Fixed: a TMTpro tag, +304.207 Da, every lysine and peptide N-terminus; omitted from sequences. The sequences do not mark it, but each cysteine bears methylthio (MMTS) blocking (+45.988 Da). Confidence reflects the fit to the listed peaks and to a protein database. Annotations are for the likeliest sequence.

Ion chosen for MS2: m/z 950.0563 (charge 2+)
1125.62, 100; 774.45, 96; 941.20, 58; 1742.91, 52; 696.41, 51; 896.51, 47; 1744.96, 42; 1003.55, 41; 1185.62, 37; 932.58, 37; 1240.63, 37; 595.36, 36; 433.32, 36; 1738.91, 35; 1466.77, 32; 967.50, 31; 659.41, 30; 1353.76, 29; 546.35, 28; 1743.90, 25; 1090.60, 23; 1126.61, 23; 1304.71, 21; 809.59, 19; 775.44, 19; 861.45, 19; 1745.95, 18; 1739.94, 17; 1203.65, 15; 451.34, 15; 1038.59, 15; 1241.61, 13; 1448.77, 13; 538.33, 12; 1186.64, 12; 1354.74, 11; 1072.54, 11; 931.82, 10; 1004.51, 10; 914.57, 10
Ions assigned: 451.34 -> y1 +K, 538.33 -> y2 +S, 595.36 -> y3 +G, 696.41 -> y4 +T, 809.59 -> y5 +L, 896.51 -> y6 +S, 967.50 -> y7 +A, 1038.59 -> y8 +A, 1125.62 -> y9 +S, 1240.63 -> y10 +D, 1353.76 -> y11 +L, 1466.77 -> y12 +I, 546.35 -> b2 +QI, 659.41 -> b3 +L, 774.45 -> b4 +D, 861.45 -> b5 +S, 932.58 -> b6 +A, 1003.55 -> b7 +A, 1090.60 -> b8 +S, 1203.65 -> b9 +L, 1304.71 -> b10 +T, 1448.77 -> b12 +GS, 914.57 -> b6-H2O, 1072.54 -> b8-H2O, 1185.62 -> b9-H2O, 433.32 -> b1 or y1-H2O, 941.20 -> parent-H2O++, 775.44 -> b4 13C, 1004.51 -> b7 13C, 1126.61 -> y9 13C, 1241.61 -> y10 13C, 1354.74 -> y11 13C
Candidates, best first:
1. QILDSAASLTGSK (0.99)
Modifications: only the fixed ones
Elemental formula: C70[13C]14H145N17[15N]4O27
Theoretical neutral mass: 1898.0970 Da
Precursor mass error: +0.6 ppm
Intensity explained: 82%
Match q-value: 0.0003
Protein match: Proliferation marker protein Ki-67 (MKI67, P46013)
Measured neutral mass: 1898.098 Da
Order not shown by the fragments: none

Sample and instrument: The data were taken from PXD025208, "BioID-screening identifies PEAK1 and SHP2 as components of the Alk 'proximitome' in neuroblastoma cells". Sample species: Homo sapiens. Streptavidin pull-down of biotinylated proteins, on-bead LysC/trypsin digestion, TMTpro 16-plex labelling, high-pH reversed-phase fractionation into 5 fractions; nanoLC C18 on Orbitrap Fusion Lumos, SPS-MS3 reporter quantitation. Recorded for this sample: strain: neuroblastoma cell line expressing inducible ALK-BirA*; material: cells; extract: streptavidin pull-down of biotinylated proteins. Enzyme used for proteolysis: trypsin. Data were collected with CID fragmentation on Orbitrap Fusion Lumos. The fragment scans are low resolution (about ±0.5 m/z).